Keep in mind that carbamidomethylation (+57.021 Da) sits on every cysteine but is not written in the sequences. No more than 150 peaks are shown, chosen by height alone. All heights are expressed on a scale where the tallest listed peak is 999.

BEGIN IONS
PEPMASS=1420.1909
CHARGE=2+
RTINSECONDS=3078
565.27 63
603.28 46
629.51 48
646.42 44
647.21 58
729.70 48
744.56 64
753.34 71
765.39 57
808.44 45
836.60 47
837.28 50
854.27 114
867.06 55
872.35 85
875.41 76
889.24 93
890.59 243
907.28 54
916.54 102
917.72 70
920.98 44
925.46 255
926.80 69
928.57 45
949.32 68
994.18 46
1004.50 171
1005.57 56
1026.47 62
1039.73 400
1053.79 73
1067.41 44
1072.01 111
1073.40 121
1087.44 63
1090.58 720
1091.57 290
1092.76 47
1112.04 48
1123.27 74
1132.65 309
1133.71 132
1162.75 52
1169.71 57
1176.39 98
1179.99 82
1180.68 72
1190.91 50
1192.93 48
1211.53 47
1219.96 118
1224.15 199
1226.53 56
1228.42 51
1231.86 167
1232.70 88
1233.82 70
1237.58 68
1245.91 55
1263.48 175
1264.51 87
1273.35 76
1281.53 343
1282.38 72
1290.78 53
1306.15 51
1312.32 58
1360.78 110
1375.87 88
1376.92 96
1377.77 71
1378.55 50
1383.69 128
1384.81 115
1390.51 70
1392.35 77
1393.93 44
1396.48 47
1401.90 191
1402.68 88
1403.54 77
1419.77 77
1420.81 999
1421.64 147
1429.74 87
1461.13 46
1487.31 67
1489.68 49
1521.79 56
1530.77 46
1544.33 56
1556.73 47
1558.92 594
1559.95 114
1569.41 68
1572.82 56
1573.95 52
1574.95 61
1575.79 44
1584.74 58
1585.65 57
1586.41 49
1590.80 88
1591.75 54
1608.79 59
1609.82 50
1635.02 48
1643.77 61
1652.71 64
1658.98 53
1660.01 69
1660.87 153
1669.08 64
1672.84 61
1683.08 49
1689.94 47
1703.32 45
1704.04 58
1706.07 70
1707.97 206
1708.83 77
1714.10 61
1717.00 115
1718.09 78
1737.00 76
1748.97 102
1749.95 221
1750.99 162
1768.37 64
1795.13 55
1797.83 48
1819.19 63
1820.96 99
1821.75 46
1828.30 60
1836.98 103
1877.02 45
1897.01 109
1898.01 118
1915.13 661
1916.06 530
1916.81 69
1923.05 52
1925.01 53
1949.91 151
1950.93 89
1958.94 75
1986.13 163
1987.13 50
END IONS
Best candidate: YDDSKGSTAPTGTPTEVGANPVEGITFK
Conf.: very high
PTMs: none
Theoretical neutral mass: 2838.3559 Da
Precursor error: +4.0 ppm
Bond coverage: 10 of 27
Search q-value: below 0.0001
Measured neutral mass: 2838.367 Da
Order taken from the database: Y1-S7, P10-T11, P14-T15, G18-N20, P21-K28
Fragment matches: 890.59 (y(8)), 1132.65 (y(11)), 1231.86 (y(12)), 1360.78 (y(13)), 1558.92 (y(15)), 1660.01 (y(16)), 1717.00 (y(17)), 1915.13 (y(19)), 1986.13 (y(20)), 753.34 (b(7)), 925.46 (b(9)), 1180.68 (b(12)), 1608.79 (b(16)), 1707.97 (b(17)), 1949.91 (b(20)), 1897.01 (y(19)-18), 1590.80 (b(16)-18), 1689.94 (b(17)-18), 1004.50 (b(10)-18 or y(9)), 1281.53 (b(13) or y(26)^2+), 1133.71 (y(11) 13C), 1232.70 (y(12) 13C), 1559.95 (y(15) 13C), 1609.82 (b(16) 13C), 1708.83 (b(17) 13C), 1718.09 (y(17) 13C), 1916.06 (y(19) 13C), 1950.93 (b(20) 13C), 1987.13 (y(20) 13C)

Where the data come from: Sample organism: Cutibacterium granulosum DSM 20700. The enzyme used for digestion was trypsin. The instrument in this experiment was Orbitrap Fusion Lumos; ions were fragmented by CID. Fragment tolerance: 0.5 m/z.